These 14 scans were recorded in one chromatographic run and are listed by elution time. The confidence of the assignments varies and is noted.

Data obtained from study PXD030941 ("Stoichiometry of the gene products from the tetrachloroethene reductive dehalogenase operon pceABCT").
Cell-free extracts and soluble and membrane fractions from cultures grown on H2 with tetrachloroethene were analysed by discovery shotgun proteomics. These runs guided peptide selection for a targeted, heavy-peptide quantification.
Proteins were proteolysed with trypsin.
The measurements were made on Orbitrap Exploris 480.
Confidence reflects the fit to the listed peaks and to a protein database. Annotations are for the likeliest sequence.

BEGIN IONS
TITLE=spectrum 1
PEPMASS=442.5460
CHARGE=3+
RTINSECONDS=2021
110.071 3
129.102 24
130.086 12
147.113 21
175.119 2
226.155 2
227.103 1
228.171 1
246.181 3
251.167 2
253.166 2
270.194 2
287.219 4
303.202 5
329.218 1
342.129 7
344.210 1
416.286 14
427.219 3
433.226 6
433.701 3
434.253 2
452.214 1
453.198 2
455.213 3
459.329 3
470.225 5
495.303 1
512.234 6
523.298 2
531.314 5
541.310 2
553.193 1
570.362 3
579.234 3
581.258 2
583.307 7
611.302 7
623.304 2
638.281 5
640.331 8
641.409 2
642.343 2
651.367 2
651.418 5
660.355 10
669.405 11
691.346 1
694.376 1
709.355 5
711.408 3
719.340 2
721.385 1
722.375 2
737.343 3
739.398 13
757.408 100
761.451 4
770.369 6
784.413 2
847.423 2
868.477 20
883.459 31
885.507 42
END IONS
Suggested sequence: unknown
Part of the spectrum fits: KPEDIGVK [z=2] - y1 147.113, b2 226.155, y2 246.181, y3 303.202, y4 416.286, b4 470.225, y5 531.314, b5 583.307, b6 640.331, y6 660.355, b7 739.398, y7 757.408

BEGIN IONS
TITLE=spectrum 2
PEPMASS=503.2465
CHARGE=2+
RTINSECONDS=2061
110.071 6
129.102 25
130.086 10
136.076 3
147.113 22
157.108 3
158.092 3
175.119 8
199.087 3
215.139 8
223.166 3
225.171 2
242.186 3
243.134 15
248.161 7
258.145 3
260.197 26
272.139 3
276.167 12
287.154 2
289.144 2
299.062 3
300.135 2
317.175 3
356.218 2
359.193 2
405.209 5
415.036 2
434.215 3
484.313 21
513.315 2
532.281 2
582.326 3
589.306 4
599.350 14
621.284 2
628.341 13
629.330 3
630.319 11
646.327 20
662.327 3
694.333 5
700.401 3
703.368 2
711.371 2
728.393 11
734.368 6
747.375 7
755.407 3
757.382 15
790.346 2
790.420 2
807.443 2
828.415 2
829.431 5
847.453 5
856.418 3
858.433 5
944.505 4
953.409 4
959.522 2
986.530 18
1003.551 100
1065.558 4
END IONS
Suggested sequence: not identified

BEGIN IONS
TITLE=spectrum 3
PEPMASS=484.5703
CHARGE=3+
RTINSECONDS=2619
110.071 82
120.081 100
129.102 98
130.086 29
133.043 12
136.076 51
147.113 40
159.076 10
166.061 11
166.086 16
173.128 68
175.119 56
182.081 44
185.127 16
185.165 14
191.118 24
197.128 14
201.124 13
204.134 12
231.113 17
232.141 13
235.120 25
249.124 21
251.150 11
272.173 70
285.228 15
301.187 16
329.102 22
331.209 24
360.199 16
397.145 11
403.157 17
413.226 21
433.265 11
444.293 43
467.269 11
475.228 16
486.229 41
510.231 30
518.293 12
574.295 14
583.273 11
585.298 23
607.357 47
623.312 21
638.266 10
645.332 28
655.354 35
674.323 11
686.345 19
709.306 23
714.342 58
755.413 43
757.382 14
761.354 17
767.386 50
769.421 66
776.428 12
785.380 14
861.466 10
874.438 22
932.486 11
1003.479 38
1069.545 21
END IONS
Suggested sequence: no confident match

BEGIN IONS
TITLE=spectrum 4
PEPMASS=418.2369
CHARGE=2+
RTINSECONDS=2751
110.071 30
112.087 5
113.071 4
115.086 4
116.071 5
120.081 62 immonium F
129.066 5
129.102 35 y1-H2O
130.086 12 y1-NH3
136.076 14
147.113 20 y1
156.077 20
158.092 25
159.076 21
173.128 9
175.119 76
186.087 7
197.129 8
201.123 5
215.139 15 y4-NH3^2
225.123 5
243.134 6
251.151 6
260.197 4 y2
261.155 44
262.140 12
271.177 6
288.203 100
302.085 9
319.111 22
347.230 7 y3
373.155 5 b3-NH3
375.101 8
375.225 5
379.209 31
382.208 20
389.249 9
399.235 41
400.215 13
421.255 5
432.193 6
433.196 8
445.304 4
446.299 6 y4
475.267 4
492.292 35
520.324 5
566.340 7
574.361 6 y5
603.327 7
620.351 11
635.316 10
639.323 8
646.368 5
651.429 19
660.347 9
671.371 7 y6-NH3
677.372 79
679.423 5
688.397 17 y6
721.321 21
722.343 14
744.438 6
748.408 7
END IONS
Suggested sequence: FNQVSLK 0.95
Modifications: none | Explained intensity: 19% | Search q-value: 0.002 | Stretches of unproven order: none

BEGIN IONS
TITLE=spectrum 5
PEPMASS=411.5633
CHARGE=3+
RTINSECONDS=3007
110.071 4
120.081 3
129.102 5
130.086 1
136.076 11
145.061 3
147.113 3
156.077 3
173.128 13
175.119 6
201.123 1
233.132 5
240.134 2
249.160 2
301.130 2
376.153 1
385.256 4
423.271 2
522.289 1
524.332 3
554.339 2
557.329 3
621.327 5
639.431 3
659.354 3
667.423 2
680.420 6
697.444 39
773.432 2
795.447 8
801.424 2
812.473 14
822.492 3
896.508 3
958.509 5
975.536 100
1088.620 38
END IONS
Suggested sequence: no reliable match

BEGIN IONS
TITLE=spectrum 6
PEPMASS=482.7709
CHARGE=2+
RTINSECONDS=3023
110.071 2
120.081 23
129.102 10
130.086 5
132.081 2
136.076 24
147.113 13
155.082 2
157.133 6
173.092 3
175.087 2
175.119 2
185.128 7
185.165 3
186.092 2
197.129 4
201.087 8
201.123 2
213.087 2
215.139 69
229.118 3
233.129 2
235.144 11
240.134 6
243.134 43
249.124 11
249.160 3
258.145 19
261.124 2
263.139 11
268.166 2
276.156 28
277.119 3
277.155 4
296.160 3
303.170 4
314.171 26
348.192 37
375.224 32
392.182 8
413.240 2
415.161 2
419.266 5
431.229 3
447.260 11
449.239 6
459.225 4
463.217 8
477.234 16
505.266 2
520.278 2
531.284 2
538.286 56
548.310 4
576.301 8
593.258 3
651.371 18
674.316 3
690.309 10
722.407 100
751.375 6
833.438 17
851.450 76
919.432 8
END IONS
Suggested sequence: no peptide assigned

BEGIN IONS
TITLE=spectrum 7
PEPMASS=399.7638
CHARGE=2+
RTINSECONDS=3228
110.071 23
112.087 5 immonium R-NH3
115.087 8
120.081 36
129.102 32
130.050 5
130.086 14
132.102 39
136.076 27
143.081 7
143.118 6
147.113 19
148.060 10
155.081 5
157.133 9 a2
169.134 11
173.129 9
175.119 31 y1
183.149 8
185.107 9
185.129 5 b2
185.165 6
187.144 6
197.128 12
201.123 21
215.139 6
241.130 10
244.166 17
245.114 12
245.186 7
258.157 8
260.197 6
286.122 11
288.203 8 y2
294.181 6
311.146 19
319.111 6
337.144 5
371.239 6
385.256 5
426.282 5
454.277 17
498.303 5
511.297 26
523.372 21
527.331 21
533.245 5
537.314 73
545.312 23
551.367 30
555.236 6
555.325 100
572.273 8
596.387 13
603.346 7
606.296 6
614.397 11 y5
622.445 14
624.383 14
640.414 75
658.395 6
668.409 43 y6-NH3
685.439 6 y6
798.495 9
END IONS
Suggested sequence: LANIVLR 0.40

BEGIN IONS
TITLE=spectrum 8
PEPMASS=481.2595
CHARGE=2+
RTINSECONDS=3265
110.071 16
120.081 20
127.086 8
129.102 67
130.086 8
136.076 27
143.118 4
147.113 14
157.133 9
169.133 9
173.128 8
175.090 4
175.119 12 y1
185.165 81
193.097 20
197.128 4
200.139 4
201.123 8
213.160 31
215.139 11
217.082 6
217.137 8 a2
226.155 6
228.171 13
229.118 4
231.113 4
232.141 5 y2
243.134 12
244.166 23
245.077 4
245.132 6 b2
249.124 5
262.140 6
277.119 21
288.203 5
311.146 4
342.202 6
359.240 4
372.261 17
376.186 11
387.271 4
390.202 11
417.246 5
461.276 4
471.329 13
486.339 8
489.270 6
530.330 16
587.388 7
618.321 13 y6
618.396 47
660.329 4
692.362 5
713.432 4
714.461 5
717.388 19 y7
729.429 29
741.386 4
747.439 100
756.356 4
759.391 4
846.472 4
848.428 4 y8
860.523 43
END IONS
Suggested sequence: LMVSLADGR 0.70

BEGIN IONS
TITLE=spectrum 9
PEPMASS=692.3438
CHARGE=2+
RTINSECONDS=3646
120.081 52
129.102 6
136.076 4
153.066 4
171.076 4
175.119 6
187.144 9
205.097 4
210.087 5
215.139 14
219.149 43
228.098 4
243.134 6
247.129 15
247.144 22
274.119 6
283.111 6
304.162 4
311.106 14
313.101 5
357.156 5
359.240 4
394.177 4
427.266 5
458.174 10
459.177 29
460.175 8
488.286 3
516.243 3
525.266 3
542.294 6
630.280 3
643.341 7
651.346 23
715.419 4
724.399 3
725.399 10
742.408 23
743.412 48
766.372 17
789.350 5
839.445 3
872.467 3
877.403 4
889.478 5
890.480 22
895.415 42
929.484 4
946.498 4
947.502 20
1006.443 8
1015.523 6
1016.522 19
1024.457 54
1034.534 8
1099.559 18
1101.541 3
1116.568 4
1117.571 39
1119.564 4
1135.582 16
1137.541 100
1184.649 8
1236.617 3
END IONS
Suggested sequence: no reliable match

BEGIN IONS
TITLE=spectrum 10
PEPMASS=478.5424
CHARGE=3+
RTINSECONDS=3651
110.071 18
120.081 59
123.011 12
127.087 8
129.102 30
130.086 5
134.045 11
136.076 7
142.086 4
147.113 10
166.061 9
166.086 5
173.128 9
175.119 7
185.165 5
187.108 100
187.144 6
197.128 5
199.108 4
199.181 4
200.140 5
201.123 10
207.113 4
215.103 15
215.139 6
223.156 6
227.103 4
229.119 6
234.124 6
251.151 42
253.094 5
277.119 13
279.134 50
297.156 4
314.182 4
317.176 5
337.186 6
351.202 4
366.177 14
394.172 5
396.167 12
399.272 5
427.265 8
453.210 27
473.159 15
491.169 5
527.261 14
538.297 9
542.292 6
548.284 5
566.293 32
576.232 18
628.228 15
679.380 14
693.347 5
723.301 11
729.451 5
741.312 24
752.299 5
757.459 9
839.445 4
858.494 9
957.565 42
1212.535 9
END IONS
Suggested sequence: not identified

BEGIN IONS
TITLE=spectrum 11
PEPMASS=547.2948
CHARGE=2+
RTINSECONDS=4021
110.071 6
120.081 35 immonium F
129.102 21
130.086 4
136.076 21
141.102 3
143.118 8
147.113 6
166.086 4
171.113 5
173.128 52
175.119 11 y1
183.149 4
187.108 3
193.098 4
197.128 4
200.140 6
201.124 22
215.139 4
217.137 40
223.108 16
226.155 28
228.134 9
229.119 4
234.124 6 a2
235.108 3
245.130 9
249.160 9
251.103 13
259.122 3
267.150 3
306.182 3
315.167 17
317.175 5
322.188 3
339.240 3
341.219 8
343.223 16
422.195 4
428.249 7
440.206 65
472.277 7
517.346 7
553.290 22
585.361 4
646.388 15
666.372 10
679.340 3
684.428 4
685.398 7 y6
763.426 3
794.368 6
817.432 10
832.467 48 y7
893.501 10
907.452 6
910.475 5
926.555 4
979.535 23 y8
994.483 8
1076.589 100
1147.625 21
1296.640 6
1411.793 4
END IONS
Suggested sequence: NFFSNLVPR 0.45

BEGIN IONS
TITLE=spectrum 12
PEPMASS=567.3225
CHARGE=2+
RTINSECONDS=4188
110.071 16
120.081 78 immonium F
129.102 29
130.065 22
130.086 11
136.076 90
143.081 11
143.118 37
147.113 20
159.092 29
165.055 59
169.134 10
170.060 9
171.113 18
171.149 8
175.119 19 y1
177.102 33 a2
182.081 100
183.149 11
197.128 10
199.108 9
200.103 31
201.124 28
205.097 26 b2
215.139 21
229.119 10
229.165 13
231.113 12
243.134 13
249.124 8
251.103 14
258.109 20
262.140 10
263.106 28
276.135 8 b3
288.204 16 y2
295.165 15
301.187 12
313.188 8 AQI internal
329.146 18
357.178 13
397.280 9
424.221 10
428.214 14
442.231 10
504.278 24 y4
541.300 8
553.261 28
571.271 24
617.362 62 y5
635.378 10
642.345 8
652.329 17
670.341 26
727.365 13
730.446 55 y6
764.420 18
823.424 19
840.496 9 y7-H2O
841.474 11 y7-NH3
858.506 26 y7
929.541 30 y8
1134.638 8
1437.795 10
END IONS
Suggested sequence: GFAQILSEIR 0.90
Modifications: none | Explained intensity: 29% | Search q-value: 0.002 | Stretches of unproven order: G1-F2, S7-E8

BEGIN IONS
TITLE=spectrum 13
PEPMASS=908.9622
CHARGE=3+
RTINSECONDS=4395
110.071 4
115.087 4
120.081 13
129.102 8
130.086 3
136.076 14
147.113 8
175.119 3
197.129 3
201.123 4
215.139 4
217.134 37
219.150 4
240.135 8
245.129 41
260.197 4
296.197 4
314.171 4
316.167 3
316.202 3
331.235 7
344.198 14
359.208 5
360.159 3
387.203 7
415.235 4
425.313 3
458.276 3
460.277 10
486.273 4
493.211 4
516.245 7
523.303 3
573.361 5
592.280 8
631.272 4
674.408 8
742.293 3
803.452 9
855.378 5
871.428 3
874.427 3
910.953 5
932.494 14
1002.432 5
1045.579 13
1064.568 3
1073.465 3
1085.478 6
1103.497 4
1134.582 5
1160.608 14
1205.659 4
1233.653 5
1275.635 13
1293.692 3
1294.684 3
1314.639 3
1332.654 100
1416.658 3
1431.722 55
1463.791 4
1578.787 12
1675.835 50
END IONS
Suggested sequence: no reliable match
Part of the spectrum fits: AAPFVGDDLEETIEALK [z=2] - y1 147.113, b3 240.135, y2 260.197, y3 331.235, b4 387.203, y4 460.277, b5 486.273, y5 573.361, y6 674.408, y7 803.452, y8 932.494, y9 1045.579, y10 1160.608, y11 1275.635, y12 1332.654, y13 1431.722, y14 1578.787, y15 1675.835

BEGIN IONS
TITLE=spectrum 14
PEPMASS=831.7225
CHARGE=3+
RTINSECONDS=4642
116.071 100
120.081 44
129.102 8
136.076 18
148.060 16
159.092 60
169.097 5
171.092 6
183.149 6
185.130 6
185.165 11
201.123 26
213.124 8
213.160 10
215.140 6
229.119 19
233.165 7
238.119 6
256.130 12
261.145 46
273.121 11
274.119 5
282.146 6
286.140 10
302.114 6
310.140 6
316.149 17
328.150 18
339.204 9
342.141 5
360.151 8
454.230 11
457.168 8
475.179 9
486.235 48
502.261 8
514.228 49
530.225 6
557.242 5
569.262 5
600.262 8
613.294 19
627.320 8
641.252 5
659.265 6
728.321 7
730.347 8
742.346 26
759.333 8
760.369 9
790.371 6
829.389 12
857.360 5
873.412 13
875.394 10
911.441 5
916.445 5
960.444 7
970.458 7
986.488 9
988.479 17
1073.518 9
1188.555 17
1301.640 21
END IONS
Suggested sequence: no reliable match